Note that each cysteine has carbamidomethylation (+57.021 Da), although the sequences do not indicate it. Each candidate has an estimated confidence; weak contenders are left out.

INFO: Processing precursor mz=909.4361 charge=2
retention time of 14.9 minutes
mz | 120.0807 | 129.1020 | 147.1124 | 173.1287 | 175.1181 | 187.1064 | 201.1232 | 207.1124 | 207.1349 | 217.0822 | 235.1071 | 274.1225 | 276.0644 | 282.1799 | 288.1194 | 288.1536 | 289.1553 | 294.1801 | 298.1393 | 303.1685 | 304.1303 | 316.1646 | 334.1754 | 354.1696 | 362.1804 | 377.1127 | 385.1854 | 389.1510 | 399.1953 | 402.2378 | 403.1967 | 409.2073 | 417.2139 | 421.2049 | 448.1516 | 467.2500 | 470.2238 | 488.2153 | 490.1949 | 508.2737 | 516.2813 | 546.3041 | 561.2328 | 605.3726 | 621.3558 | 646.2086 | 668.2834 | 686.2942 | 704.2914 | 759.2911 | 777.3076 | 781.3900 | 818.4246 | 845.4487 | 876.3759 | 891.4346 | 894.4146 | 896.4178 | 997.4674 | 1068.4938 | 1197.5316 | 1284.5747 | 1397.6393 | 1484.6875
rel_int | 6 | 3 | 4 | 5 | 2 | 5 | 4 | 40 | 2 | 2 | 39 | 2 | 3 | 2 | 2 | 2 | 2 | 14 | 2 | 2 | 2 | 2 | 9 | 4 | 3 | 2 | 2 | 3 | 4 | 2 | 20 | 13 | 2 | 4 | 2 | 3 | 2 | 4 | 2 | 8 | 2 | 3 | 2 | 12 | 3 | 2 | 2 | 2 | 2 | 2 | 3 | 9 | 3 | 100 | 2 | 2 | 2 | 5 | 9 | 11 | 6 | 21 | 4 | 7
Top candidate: SFVSISEATDCLVDFK
Reliability: 0.99
PTMs: only the fixed ones | Calculated monoisotopic mass: 1816.8553 Da | Mass error: +1.3 ppm | Explained intensity: 60% | Bond coverage: 13 of 15 | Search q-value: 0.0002
Fragment assignments:
207.1124  a2+
235.1071  b2+
1284.5747  y11+
403.1967  b4-H2O+
294.1801  y2+
409.2073  y3+
1068.4938  y9+
997.4674  y8+
334.1754  b3+
781.3900  y6+
508.2737  y4+
1484.6875  y13+
120.0807  imm F
187.1064  int. VS
896.4178  y7+
173.1287  int. SI-CO
421.2049  b4+
201.1232  int. SI
488.2153  int. DCLV
147.1124  y1+
621.3558  y5+
389.1510  int. DCL
276.0644  int. DC
129.1020  y1-H2O+
217.0822  int. SE
316.1646  b3-H2O+
490.1949  int. TDCL
377.1127  int. TDC
274.1225  int. CL
516.2813  b5-H2O+
288.1194  int. SEA
448.1516  int. ATDC
288.1536  int. SIS

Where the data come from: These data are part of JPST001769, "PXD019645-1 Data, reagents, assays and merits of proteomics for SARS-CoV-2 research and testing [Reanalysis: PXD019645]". Proteolysis was carried out with trypsin. The peptides were measured on Orbitrap Fusion Lumos.